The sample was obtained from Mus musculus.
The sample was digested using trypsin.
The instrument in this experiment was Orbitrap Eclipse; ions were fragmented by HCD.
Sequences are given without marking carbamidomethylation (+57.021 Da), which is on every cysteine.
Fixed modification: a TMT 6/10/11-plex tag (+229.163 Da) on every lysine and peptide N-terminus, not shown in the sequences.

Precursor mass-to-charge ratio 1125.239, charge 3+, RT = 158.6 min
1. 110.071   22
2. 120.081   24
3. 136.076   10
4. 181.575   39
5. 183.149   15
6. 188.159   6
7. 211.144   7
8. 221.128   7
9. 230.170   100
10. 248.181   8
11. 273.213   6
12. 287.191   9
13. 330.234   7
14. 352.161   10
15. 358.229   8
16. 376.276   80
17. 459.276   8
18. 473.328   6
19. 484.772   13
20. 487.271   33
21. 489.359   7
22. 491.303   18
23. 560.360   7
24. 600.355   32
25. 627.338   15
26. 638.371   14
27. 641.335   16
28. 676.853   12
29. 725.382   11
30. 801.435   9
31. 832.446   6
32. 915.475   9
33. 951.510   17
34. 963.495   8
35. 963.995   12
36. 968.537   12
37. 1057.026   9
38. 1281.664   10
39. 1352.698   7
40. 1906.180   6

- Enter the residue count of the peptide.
  Residue count: 26.

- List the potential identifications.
  GAELPRDPSEAPITFDADSFLNYFDK (0.99)

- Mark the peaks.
  376.276: y1 | 491.303: y2 | 638.371: y3 | 801.435: y4 | 915.475: y5 | 287.191: b1 | 358.229: b2 | 487.271: b3 | 600.355: b4 | 968.537: b7 | 484.772: b7++ | 1281.664: b10 | 641.335: b10++ | 1352.698: b11 | 676.853: b11++ | 725.382: b12++ | 832.446: b14++ | 963.495: b16++ | 951.510: b7-NH3 | 330.234: a2 | 459.276: a3 | 183.149: LP-CO internal | 211.144: LP internal | 120.081: imm(F) | 136.076: imm(Y) | 230.170: whole tag | 963.995: b16++ isotope

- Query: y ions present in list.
  y1, y2, y3, y4 and y5.

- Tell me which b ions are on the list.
  b1, b2, b3, b4, b7, b10, b11, b12, b14 and b16.

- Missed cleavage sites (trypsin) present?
  Missed sites: 1, after R6.

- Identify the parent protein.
  Protein ecdysoneless homolog (Ecd, Q9CS74), residues 469 to 494.